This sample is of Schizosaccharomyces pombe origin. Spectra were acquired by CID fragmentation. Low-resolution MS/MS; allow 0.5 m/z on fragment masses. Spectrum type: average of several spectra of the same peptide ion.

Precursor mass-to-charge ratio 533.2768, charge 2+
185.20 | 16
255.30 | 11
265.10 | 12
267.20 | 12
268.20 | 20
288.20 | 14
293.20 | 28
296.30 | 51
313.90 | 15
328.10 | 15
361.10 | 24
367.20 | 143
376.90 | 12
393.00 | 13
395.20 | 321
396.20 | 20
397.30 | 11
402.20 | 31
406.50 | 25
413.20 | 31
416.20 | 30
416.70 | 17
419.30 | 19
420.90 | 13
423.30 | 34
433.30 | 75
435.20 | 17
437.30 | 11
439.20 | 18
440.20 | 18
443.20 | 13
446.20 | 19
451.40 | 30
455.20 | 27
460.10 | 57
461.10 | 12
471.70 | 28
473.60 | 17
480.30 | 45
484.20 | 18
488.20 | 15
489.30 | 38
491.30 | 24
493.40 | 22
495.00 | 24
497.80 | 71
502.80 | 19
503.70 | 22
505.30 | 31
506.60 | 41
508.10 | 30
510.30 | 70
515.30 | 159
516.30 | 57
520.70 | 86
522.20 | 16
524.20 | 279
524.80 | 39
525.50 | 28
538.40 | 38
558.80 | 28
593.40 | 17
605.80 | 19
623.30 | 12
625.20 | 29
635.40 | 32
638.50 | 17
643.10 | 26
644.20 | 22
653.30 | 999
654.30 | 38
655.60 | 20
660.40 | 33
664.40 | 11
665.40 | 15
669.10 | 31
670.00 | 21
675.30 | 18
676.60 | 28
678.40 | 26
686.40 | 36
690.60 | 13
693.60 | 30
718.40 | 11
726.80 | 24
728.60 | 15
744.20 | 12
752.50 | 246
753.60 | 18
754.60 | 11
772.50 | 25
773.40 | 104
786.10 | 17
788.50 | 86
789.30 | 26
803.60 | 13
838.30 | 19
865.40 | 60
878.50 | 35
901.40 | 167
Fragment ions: 423.30 y3; 538.40 y4; 653.30 y5; 752.50 y6; 413.20 b4; 635.40 y5-H2O; 296.30 b3-H2O; 395.20 b4-H2O; 510.30 b5-H2O; 788.50 b7-H2O; 901.40 b8-H2O; 524.20 p-H2O++; 396.20 b4-H2O M+1; 654.30 y5 M+1; 753.60 y6 M+1
Likeliest peptide: EALVDDYLK (almost certain, 99%)
Modified residues: none
Formula: C48H76N10O17
Calculated mass: 1064.5390 Da
Bond coverage: 4 of 8
Taxon: Schizosaccharomyces pombe
Order not fixed by the main ion series: E1-L3, Y7-K9